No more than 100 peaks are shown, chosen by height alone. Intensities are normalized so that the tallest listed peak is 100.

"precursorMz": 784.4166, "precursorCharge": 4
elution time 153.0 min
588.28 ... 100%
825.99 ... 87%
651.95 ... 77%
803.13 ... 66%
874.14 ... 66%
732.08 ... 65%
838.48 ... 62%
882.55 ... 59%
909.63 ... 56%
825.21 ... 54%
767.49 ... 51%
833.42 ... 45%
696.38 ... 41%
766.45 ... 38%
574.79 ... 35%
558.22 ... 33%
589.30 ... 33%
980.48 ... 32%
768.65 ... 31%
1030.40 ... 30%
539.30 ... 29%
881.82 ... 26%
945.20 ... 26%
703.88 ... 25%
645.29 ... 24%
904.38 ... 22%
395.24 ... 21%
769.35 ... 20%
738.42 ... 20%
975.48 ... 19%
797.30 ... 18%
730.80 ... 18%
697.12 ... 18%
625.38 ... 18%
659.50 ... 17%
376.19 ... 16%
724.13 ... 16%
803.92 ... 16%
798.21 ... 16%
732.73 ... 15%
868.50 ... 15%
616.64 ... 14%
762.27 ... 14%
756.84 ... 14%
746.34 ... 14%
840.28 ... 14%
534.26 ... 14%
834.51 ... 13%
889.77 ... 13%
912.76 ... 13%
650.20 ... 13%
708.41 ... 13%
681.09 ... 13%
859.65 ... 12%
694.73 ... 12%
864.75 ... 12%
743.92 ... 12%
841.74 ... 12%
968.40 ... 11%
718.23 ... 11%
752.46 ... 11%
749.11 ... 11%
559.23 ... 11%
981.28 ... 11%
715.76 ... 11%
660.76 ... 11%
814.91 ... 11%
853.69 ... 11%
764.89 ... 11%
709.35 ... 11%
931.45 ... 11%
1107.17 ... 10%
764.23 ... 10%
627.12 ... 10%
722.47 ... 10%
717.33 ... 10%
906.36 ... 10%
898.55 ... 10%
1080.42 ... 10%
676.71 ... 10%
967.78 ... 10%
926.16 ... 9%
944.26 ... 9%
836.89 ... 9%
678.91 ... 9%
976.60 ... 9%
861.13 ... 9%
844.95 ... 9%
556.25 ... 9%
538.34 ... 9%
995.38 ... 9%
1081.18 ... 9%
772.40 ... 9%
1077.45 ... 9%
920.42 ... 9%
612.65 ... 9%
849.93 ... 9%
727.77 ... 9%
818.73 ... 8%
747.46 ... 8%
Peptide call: [+229.1629]-HLLPTSGAAATAAAAAAAAAAVTAASTSYYGR [99%]
Modifications: a TMT 6/10/11-plex tag on the N-terminus
Molecular formula: C134[13C]4H221N38[15N]O44
Mass error: +0.4 ppm
Matched intensity: 41%
Cleavages seen: 18 of 31
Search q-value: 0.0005
Species: Homo sapiens
Stretches of unproven order: H1-A10, T11-A13, Y30-R32
Peaks accounted for: 395.24 y3, 558.22 y4, 559.23 y4 iso1, 574.79 b10^2, 588.28 y11^2, 645.29 y5, 696.38 b13^2, 732.08 b14^2, 746.34 y6, 747.46 y6 iso1, 767.49 b15^2, 803.13 b16^2, 833.42 y7, 834.51 y7 iso1, 836.89 y18^2, 838.48 b17^2, 874.14 b18^2, 904.38 y8, 909.63 b19^2, 945.20 b20^2, 975.48 y9, 976.60 y9 iso1, 980.48 b21^2, 1030.40 b22^2

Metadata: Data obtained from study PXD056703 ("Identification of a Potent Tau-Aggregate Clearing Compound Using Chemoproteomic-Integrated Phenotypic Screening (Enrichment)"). The material is from Homo sapiens. Experimental condition: strain: SH-SY5Y; material: cell lysate; extract: streptavidin enrichment of probe-labelled proteins. The peptides come from proteins digested with trypsin. MS2 spectra: CID, acquired on Orbitrap Fusion Lumos. The fragment scans are low resolution (about ±0.5 m/z).